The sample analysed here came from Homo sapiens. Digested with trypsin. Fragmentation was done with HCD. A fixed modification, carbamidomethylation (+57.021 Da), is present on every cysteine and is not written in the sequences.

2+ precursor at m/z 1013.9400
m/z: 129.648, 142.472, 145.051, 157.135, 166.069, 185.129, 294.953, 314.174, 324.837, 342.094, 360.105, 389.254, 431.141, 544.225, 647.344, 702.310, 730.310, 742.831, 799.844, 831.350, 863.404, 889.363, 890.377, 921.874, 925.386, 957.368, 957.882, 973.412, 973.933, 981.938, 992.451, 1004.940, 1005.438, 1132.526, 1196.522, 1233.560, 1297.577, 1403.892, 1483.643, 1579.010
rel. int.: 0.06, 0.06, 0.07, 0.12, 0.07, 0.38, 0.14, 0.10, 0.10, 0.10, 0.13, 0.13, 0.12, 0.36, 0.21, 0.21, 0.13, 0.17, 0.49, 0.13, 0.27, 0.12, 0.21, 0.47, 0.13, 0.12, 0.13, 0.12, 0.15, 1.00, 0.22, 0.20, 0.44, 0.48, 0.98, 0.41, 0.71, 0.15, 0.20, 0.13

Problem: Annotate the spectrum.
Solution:
389.25  y3
647.34  y5
863.40  y7
992.45  y8
1196.52  y10
1297.58  y11
1483.64  y12
799.84  y13(2+)
921.87  y15(2+)
185.13  b2
314.17  b3
544.23  b5
730.31  b6
831.35  b7
1233.56  y11-64
157.14  a2
702.31  a6
981.94  p-64(2+)
1004.94  p-18(2+)
1005.44  p-17(2+)
342.09  internal EDD-18
360.11  internal EDD
431.14  internal AEDD

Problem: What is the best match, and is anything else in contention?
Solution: LAEDDWTGM(ox)ESEEENKK
Match probability: 99%
Other possibilities: n/a

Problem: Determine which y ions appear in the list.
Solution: y3, y5, y7, y8, y10, y11, y12, y13 and y15.

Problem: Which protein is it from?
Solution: Snurportin-1 (SNUPN, O95149), residues 65 to 81.

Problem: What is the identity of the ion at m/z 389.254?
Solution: The signal at m/z 389.254 corresponds to y3, namely the last 3 residues (NKK), charge 1+.

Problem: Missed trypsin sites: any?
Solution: 1 in total, after K16.